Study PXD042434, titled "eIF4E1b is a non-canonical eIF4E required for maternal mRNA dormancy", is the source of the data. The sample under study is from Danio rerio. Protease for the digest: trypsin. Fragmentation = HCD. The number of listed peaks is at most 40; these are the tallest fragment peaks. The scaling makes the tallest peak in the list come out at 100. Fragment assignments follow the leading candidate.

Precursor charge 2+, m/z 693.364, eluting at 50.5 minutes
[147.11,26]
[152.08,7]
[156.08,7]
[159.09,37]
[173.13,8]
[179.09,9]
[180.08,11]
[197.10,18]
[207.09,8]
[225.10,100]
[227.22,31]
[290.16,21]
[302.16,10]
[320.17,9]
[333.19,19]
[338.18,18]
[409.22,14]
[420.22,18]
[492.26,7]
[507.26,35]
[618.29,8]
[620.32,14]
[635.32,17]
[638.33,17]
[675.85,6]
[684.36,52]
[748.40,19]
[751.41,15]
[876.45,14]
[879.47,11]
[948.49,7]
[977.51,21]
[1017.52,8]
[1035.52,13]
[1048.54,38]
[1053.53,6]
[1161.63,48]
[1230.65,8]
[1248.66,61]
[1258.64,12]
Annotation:
- 147.11: y1 +K
- 333.19: y2 +W
- 420.22: y3 +S
- 507.26: y4 +S
- 635.32: y5 +Q
- 748.40: y6 +L
- 876.45: y7 +Q
- 977.51: y8 +T
- 1048.54: y9 +A
- 1161.63: y10 +L
- 1248.66: y11 +S
- 225.10: b2 +HS
- 338.18: b3 +L
- 409.22: b4 +A
- 638.33: b6 +TQ
- 751.41: b7 +L
- 879.47: b8 +Q
- 1053.53: b10 +SS
- 620.32: b11²⁺ +W
- 618.29: y5-NH3
- 1230.65: y11-H2O
- 207.09: b2-H2O
- 320.17: b3-H2O
- 492.26: b5-H2O
- 948.49: b9-H2O
- 1035.52: b10-H2O
- 197.10: a2
- 684.36: prec-H2O²⁺
- 159.09: Imm-W
Interpretation: HSLATQLQSSWK
Chance of being right: 0.99
Chemical formula: C61H96N18O19
Share of listed intensity explained: 84%
Backbone bonds with an ion: 11 of 11
Precursor neutral mass: 1384.713 Da